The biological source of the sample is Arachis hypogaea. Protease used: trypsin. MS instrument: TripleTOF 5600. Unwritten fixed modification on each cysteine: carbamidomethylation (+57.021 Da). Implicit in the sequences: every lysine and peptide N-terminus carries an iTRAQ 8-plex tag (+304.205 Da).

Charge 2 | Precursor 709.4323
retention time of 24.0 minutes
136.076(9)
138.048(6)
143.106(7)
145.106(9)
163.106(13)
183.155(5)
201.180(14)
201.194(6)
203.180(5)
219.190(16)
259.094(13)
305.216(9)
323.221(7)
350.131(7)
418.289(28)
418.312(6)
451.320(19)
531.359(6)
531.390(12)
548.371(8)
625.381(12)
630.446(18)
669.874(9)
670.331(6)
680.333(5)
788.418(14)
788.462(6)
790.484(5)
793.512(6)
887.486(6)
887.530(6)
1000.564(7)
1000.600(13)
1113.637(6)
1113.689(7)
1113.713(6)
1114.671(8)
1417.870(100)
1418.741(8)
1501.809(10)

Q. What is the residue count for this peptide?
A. The peptide has 7 residues.

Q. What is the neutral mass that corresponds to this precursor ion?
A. By the relation M = (m/z − 1.00728) × 2, M is 1416.850 Da.

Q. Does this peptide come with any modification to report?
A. Nope.

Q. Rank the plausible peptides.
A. LLVYSSK, probability 0.95

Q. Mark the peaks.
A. 136.076: Y immonium, 418.289: b1, 451.320: y1, 531.390: b2, 625.381: y3, 630.446: b3, 793.512: b4, 887.530: y5, 1000.600: y6

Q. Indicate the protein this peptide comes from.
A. Glutathione reductase (Ahy_B06g079905, A0A444YGG9), residues 290 to 296; it is shared, with other genes numbering 1.

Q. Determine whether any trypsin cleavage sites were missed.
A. No, none.

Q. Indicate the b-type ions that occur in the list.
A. b1, b2, b3 and b4.